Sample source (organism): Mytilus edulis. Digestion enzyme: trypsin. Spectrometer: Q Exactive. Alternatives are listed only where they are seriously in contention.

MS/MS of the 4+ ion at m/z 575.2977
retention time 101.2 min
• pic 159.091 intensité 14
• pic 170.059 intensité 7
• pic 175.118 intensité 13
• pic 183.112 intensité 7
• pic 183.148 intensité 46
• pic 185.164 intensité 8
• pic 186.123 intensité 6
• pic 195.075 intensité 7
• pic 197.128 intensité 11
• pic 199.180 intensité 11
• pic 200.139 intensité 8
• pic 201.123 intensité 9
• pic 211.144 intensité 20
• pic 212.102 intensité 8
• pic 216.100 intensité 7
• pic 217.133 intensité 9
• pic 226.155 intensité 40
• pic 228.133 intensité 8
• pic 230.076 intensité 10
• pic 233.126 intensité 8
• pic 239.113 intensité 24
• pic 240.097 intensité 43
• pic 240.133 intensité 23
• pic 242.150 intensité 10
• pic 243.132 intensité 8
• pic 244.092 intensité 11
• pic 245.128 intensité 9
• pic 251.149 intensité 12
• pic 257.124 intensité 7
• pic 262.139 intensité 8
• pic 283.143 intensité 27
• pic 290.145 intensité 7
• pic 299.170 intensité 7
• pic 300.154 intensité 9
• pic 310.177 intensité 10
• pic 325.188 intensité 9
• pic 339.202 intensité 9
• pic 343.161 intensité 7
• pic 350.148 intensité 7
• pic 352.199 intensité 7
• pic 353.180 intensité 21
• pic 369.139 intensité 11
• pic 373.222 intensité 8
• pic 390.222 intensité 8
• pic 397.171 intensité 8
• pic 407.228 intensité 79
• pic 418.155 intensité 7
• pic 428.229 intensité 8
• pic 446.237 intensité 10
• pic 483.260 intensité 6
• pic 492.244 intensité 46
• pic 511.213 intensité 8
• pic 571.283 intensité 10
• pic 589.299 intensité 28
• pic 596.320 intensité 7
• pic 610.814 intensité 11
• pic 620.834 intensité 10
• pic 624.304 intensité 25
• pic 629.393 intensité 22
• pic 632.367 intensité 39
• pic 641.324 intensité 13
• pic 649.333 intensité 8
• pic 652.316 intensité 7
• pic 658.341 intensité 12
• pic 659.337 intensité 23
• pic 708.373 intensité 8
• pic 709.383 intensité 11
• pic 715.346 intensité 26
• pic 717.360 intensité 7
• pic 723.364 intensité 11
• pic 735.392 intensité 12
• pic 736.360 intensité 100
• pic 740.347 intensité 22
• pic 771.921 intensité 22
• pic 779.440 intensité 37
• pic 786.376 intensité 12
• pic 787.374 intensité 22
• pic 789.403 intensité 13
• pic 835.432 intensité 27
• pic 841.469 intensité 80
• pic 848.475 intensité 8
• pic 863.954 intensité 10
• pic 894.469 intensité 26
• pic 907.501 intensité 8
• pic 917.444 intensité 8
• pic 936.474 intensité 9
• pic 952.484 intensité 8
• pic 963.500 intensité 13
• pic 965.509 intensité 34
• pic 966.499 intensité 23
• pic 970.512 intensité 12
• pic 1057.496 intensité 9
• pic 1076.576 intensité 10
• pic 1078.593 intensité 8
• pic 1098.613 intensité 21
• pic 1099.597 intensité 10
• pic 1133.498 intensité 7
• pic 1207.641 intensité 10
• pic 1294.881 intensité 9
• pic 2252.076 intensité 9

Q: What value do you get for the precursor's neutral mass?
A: Multiplying (m/z − 1.00728) by 4 gives a neutral mass of 2297.162 Da.

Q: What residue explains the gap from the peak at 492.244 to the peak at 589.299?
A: The residue matching the gap of 97.055 is proline (P), residue mass 97.053.

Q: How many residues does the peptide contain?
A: Number of residues: 19.

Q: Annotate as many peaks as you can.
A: 310.18 y(2); 407.23 y(3); 632.37 y(5); 779.44 y(6); 390.22 y(6)^2+; 894.47 y(7); 965.51 y(8); 483.26 y(8)^2+; 1078.59 y(9); 1207.64 y(10); 641.32 y(16)^3+; 492.24 b(4); 589.30 b(5); 736.36 b(6); 835.43 b(7); 963.50 b(8); 659.34 y(11)-H2O^2+; 723.36 y(12)-H2O^2+; 952.48 y(16)-H2O^2+; 571.28 b(5)-H2O; 658.34 b(11)-H2O^2+; 708.37 a(6); 300.15 internal-LAD; 373.22 internal-FPK

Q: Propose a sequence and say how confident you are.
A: KFTDPFVQQELADFPKPYK (99%)

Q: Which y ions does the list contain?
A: y2, y3, y5, y6, y7, y8, y9, y10 and y16.

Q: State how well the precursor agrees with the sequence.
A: The deviation from the calculated m/z of 575.3006 is -5.0 ppm.